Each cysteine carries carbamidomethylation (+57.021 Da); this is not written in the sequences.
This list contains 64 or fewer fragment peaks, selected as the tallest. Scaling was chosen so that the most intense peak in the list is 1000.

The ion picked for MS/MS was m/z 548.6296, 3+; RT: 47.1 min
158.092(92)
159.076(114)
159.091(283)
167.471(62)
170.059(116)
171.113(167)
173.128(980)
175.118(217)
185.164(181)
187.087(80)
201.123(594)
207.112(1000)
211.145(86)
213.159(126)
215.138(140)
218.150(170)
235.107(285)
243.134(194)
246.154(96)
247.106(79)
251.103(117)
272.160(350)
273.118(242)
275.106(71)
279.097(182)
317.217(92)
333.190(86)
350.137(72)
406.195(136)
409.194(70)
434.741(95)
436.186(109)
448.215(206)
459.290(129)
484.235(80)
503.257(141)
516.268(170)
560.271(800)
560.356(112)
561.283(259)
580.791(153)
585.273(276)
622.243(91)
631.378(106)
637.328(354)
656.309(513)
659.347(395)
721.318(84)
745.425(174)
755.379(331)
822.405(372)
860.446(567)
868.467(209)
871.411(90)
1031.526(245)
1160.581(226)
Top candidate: SLAVIEYLVAHGSER - more likely than not; or GLTVLEYLVAHGSER - less likely
Another sequence also explains some of the peaks.
Annotation, taking the likeliest candidate: y1-NH3 at 158.092; a2 at 173.128; y1 at 175.118; b2 at 201.123; b3 at 272.160; internal-IEY at 406.195; y8^2+ at 434.741; y4 at 448.215; y9^2+ at 516.268; y10^2+ at 580.791; y5 at 585.273; y11^2+ at 637.328; y6 at 656.309; y7 at 755.379; y8 at 868.467; y9 at 1031.526; y10 at 1160.581

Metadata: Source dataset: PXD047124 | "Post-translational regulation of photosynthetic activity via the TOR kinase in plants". Sample from Nicotiana benthamiana. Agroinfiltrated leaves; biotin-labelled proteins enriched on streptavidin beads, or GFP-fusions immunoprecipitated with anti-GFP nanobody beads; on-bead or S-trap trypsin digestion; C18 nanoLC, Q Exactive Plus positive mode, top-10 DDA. Recorded for this sample: material: leaf; treatment: biotin labelling; time: 30 min; extract: streptavidin enrichment of biotinylated proteins. The protein sample was treated with trypsin for digestion. How were the ions fragmented? By HCD.